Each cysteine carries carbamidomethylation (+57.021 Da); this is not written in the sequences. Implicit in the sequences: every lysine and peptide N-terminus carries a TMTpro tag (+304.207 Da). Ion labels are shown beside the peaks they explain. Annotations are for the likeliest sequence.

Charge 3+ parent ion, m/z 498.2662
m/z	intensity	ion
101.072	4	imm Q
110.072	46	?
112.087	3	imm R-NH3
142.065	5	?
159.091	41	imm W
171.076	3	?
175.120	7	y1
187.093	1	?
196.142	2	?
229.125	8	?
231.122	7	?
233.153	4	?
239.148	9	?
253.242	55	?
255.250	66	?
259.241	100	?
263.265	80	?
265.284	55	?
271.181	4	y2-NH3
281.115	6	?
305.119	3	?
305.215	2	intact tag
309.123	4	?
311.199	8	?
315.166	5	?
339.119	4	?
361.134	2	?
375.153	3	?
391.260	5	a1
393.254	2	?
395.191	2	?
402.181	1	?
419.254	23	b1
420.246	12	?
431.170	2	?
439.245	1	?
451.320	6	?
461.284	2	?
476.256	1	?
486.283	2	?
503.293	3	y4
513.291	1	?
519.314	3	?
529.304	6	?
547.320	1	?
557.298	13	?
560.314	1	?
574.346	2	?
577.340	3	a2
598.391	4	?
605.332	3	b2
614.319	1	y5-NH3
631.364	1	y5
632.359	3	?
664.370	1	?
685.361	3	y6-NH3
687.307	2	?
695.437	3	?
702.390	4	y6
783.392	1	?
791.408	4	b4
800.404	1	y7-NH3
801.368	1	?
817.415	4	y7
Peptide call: NWADAQSQLR
Chance of being right: 0.99
Elemental formula: C58[13C]7H102N18[15N]2O20; Precursor mass error: +0.9 ppm; Intensity explained: 17%; Bonds covered: 7 of 9

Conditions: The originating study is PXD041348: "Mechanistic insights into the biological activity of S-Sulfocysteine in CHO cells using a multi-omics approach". The sample was taken from Cricetulus griseus. Sample conditions: run type: fraction series; strain: CHO-K1 GS; material: cells; extract: tryptic peptides, high pH reversed-phase fraction; fraction: fraction 3. Proteolysis was carried out with trypsin. Instrument | timsTOF Pro.